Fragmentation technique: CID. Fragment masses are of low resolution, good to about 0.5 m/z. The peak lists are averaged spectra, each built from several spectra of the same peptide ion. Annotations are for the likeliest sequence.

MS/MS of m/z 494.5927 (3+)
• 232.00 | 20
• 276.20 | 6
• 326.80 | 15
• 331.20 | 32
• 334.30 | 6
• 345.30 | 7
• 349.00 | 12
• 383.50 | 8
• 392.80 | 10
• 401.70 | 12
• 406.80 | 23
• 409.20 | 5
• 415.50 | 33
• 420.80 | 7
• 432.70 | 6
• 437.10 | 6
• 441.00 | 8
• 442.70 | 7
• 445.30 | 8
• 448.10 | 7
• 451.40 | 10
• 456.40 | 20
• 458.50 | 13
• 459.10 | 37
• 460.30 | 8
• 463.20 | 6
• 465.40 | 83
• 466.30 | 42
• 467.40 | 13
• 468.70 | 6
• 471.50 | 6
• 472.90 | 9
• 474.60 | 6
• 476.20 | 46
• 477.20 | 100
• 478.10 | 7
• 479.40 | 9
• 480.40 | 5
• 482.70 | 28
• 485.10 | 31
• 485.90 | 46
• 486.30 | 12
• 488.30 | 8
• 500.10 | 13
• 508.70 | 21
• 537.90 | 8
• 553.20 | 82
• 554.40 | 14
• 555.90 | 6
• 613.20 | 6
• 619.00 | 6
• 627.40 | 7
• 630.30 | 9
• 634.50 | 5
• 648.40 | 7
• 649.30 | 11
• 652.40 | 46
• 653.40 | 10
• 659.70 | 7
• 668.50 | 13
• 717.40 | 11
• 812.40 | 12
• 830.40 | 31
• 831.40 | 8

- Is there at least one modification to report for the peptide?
  No reportable modification.

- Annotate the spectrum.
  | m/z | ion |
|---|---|
| 409.20 | y3 |
| 466.30 | y4 |
| 553.20 | y5 |
| 652.40 | y6 |
| 326.80 | y6^2 |
| 383.50 | y7^2 |
| 630.30 | b5 |
| 717.40 | b6 |
| 830.40 | b7 |
| 415.50 | b7^2 |
| 465.40 | b8^2 |
| 619.00 | b11^2 |
| 668.50 | b12^2 |
| 812.40 | b7-H2O |
| 406.80 | b7-H2O^2 |
| 456.40 | b8-H2O^2 or y12^3 |
| 508.70 | b9^2 or y9^2 |
| 467.40 | y4 13C |
| 653.40 | y6 13C |
| 831.40 | b7 13C |

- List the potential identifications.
  DHTIYSLVSGYVK, near certain

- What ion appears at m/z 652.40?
  The signal at m/z 652.40 corresponds to y6, namely the last 6 residues (VSGYVK), charge 1+.